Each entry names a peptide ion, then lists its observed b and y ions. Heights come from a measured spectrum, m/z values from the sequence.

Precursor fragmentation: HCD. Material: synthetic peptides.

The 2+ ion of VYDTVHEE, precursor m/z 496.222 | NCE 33
• 263.139,0.140 = b2
• 277.103,0.020 = y2
• 414.162,1.000 = y3
• 479.214,0.020 = b4
• 513.230,0.140 = y4
• 614.278,0.210 = y5
• 729.305,0.930 = y6
• 892.368,0.560 = y7

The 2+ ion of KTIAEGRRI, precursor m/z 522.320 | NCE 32
• 230.150,0.200 = b2
• 288.203,0.170 = y2
• 343.234,0.110 = b3
• 351.206,0.110 = y6++
• 407.748,0.130 = y7++
• 456.772,1.000 = b8++
• 458.272,0.490 = y8++
• 501.326,0.390 = y4
• 543.314,0.200 = b5
• 701.405,0.370 = y6
• 756.436,0.200 = b7
• 814.489,0.300 = y7
• 915.537,0.240 = y8

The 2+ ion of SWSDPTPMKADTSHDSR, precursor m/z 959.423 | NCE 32
• 175.119,0.057 = y1
• 262.151,0.792 = y2
• 274.119,0.377 = b2
• 361.151,0.038 = b3
• 377.178,0.057 = y3
• 476.178,0.113 = b4
• 508.741,0.057 = y9++
• 514.237,0.038 = y4
• 574.262,0.038 = y10++
• 601.269,0.057 = y5
• 622.788,0.906 = y11++
• 673.312,0.132 = y12++
• 674.278,0.076 = b6
• 702.317,0.358 = y6
• 721.838,1.000 = y13++
• 779.352,0.113 = y14++
• 817.344,0.132 = y7
• 822.868,0.208 = y15++
• 888.381,0.358 = y8
• 915.907,0.038 = y16++
• 1016.476,0.189 = y9
• 1147.516,0.076 = y10
• 1216.530,0.094 = b11
• 1244.569,0.717 = y11
• 1345.616,0.057 = y12
• 1442.669,0.283 = y13
• 1644.728,0.057 = y15
• 1656.696,0.113 = b15

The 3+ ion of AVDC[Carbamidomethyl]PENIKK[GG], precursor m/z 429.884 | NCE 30
• 171.113,0.420 = b2
• 261.156,0.020 = y1
• 286.140,0.130 = b3
• 308.692,0.010 = y4++
• 389.251,0.490 = y2
• 421.740,0.780 = y6++
• 446.170,0.100 = b4
• 501.755,0.140 = y7++
• 502.335,0.170 = y3
• 543.223,0.020 = b5
• 559.269,0.020 = y8++
• 616.378,0.360 = y4
• 745.420,0.180 = y5
• 786.309,0.020 = b7
• 842.473,1.000 = y6

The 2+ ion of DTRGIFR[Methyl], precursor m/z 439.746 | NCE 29
• 189.135,0.060 = y1
• 217.082,0.010 = b2
• 331.708,0.010 = y5++
• 336.203,0.020 = y2
• 382.232,1.000 = y6++
• 506.309,0.080 = y4
• 543.289,0.020 = b5
• 690.357,0.030 = b6

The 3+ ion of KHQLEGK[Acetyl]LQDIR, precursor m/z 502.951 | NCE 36
• 175.119,0.230 = y1
• 266.161,0.090 = b2
• 288.203,1.000 = y2
• 394.220,0.090 = b3
• 403.230,0.140 = y3
• 432.240,0.040 = b7++
• 507.304,0.060 = b4
• 531.289,0.410 = y4
• 636.346,0.060 = b5
• 644.373,0.400 = y5
• 693.368,0.080 = b6
• 863.473,0.120 = b7
• 871.500,0.120 = y7
• 1000.542,0.030 = y8

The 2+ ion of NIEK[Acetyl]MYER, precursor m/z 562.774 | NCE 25
• 175.119,0.050 = y1
• 228.134,0.280 = b2
• 304.162,0.060 = y2
• 357.177,0.070 = b3
• 384.689,0.010 = y5++
• 449.210,0.080 = y6++
• 467.225,0.120 = y3
• 505.752,0.090 = y7++
• 527.282,0.060 = b4
• 598.265,0.210 = y4
• 658.323,0.020 = b5
• 768.371,0.290 = y5
• 821.386,0.010 = b6
• 897.413,1.000 = y6
• 1010.498,0.010 = y7

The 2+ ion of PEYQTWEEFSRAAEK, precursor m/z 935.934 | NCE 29
• 147.113,0.070 = y1
• 227.103,1.000 = b2
• 276.155,0.090 = y2
• 390.166,0.570 = b3
• 518.225,0.440 = b4
• 619.272,0.110 = b5
• 661.363,0.120 = y6
• 805.352,0.140 = b6
• 808.431,0.330 = y7
• 822.886,0.700 = y13++
• 862.881,0.110 = b14++
• 887.408,0.100 = y14++
• 934.394,0.110 = b7
• 937.474,0.390 = y8
• 1066.516,0.780 = y9
• 1252.596,0.610 = y10
• 1353.643,0.790 = y11
• 1481.702,0.100 = y12
• 1644.765,0.120 = y13